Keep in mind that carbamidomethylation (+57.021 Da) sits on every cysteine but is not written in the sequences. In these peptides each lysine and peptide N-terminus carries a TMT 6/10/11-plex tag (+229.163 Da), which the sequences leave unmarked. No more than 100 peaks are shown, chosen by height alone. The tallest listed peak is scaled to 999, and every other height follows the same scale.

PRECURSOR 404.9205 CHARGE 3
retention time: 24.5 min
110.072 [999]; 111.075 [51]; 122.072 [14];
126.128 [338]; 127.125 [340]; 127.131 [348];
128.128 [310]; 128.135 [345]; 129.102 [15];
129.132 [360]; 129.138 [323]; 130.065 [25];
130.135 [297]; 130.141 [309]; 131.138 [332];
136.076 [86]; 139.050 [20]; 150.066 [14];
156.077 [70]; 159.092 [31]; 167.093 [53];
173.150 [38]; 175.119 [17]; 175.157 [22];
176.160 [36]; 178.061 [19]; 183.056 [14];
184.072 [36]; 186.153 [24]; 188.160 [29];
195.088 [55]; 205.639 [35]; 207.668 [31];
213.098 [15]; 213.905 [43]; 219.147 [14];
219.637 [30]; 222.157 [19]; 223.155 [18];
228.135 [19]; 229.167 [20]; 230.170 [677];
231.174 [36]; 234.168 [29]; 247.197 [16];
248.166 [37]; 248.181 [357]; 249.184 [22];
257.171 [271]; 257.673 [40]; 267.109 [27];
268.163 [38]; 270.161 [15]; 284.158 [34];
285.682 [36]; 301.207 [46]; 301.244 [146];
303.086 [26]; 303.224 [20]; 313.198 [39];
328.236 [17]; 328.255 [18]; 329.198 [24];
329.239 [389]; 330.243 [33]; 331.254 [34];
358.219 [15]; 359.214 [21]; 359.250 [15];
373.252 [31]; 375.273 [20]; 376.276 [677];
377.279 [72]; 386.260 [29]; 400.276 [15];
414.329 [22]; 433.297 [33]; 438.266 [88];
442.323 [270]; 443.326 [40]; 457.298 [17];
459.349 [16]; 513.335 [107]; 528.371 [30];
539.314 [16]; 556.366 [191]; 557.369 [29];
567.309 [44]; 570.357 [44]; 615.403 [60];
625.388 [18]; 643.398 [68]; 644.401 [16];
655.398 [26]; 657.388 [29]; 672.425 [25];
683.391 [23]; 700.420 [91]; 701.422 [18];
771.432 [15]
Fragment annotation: {"376.276": "y1+", "513.335": "y2+", "257.171": "y2++", "570.357": "y3+", "285.682": "y3++", "657.388": "y4+", "329.198": "y4++", "771.432": "y5+", "329.239": "b1+", "442.323": "b2+", "556.366": "b3+", "643.398": "b4+", "700.420": "b5+", "359.250": "y1-NH3+", "625.388": "b4-H2O+", "683.391": "b5-NH3+", "301.244": "a1+", "414.329": "a2+", "528.371": "a3+", "615.403": "a4+", "672.425": "a5+", "167.093": "internal GH-CO", "195.088": "internal GH", "228.135": "internal IN", "110.072": "H immonium", "230.170": "intact tag", "126.128": "tag reporter", "127.125": "tag reporter", "127.131": "tag reporter", "128.128": "tag reporter", "128.135": "tag reporter", "129.132": "tag reporter", "129.138": "tag reporter", "130.135": "tag reporter", "130.141": "tag reporter", "131.138": "tag reporter", "111.075": "H immonium isotope", "231.174": "intact tag isotope", "257.673": "y2++ isotope", "330.243": "b1+ isotope", "377.279": "y1+ isotope", "443.326": "b2+ isotope", "557.369": "b3+ isotope", "644.401": "b4+ isotope", "701.422": "b5+ isotope"}
Assignment: VINSGHK
ID confidence: 0.99
Mods: only the fixed ones | Calculated monoisotopic mass: 1211.7392 Da | Error: +0.4 ppm | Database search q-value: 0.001

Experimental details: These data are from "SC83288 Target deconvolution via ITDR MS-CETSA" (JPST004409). Source organism: Plasmodium falciparum. Recorded for this sample: run type: fraction series; material: live cells; treatment: SC83288 dose series and vehicle (DMSO); thermal challenge temperature: 37 °C; TMT channels: 10-point SC83288 concentration range and DMSO; fraction: 8. The proteins were cleaved with trypsin. Acquisition details: instrument Q Exactive, fragmentation HCD.